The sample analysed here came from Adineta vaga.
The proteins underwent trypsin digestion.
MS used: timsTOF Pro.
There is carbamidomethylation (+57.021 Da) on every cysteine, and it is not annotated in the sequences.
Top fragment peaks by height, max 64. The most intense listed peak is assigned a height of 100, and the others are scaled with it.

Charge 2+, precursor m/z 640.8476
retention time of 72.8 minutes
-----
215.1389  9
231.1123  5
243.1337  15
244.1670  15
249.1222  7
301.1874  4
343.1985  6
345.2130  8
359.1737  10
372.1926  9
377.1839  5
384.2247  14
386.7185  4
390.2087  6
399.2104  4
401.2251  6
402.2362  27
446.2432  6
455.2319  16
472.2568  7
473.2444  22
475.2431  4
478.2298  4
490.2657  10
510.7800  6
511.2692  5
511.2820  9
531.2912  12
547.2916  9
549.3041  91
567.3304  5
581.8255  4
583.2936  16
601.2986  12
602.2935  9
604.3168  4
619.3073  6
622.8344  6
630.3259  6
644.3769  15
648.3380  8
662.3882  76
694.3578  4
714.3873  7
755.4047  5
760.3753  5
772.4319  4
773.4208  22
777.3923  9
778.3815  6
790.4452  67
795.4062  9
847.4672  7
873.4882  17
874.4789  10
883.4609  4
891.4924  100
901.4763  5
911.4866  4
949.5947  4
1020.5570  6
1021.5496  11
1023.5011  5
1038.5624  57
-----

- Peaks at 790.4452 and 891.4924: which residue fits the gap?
  The residue mass of threonine (T) is 101.0477, which matches the gap of 101.0472.

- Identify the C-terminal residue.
  Lysine (K).

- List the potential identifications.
  ELFTQIFGTPK
Confidence: 99%
Next best: none close

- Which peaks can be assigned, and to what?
  215.1389 a2; 231.1123 internal FT-18; 243.1337 b2; 244.1670 y2; 249.1222 internal FT; 343.1985 internal TQI; 345.2130 y3; 359.1737 internal FTQ-18; 372.1926 b3-18; 377.1839 internal FTQ; 384.2247 y4-18; 386.7185 y7-18^2; 402.2362 y4; 446.2432 internal QIFG; 473.2444 b4-18; 490.2657 internal LFTQ; 510.7800 y9-18^2; 511.2692 y9-17^2; 531.2912 y5-18; 549.3041 y5; 601.2986 b5-18; 619.3073 b5; 644.3769 y6-18; 662.3882 y6; 714.3873 b6-18; 772.4319 y7-18; 773.4208 y7-17; 790.4452 y7; 873.4882 y8-18; 891.4924 y8; 1020.5570 y9-18; 1038.5624 y9

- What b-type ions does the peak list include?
  b2 and b5.

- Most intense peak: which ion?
  The ion y8 accounts for m/z 891.4924: the last 8 residues (TQIFGTPK), charge 1+.

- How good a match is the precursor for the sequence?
  Calculated m/z: 640.8479; error: -0.5 ppm.